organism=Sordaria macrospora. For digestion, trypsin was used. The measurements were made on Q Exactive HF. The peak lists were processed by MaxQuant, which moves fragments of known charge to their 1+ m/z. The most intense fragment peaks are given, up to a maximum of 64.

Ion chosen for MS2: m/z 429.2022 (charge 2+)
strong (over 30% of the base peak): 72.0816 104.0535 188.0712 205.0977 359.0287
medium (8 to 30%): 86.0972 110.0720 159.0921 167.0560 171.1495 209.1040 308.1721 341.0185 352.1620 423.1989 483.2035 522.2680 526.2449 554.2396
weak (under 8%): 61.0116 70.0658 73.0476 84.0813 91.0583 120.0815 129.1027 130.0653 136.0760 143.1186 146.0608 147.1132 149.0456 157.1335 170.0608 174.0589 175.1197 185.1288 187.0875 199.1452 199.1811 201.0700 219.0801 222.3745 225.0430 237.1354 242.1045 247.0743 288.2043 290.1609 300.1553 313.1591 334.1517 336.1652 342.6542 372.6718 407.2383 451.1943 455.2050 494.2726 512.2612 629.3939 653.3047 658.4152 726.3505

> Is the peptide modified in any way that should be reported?
No, none.

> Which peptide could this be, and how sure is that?
MDVHAVW (almost certain, 98%)

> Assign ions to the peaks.
104.0535 M immonium | 205.0977 y1 | 72.0816 V immonium | 423.1989 int(DVHA) | 554.2396 b5 | 308.1721 int(VHA) | 159.0921 W immonium | 110.0720 H immonium | 352.1620 int(DVH) | 483.2035 b4 | 526.2449 a5 | 455.2050 a4 | 247.0743 b2 | 187.0875 y1-18 | 219.0801 a2 | 407.2383 int(VHAV) | 653.3047 b6 | 242.1045 b4^2 | 512.2612 y4 | 726.3505 y6

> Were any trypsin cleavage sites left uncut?
There are none.

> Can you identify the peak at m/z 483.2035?
mz=483.2035; ion=b4; description=the first 4 residues (MDVH), charge 1+

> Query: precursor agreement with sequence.
The calculated m/z comes out at 429.2024, for an error of -0.4 ppm.